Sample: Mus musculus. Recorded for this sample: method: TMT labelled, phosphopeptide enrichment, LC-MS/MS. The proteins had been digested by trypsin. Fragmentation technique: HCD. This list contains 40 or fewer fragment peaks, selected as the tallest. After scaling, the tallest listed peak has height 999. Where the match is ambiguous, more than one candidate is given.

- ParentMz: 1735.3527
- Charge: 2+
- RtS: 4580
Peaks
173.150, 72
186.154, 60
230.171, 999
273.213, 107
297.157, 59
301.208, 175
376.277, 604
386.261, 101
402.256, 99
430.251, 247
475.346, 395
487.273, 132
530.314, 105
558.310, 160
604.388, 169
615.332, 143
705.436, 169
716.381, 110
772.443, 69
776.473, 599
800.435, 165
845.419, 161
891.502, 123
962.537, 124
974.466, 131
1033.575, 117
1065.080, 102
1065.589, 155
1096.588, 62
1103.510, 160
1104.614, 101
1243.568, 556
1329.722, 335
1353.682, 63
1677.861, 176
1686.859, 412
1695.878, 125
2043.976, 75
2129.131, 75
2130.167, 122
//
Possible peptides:
#1 (+229.16)-AEGAGTEEEGT(+79.97)PK(+229.16)ESEPQAAADATEVK(+229.16) (prob. 98%)
Mass error: +4.5 ppm
Protein: Brain acid soluble protein 1 (Basp1, Q91XV3)
Peak labels: 230.171 = whole tag | 273.213 = a1+ | 297.157 = internal-PQA | 301.208 = b1+ | 376.277 = y1+ | 402.256 = a2+ | 430.251 = b2+ | 475.346 = y2+ | 487.273 = b3+ | 530.314 = a4+ | 558.310 = b4+ | 604.388 = y3+ | 615.332 = b5+ | 705.436 = y4+ | 716.381 = b6+ | 776.473 = y5+ | 800.435 = internal-PK(+229.16)ESE | 845.419 = b7+ | 891.502 = y6+ | 962.537 = y7+ | 974.466 = b8+ | 1033.575 = y8+ | 1065.080 = y16++ | 1065.589 = y16++ M+1 | 1103.510 = b9+ | 1104.614 = y9+ | 1243.568 = b11-H3PO4+ | 1329.722 = y11+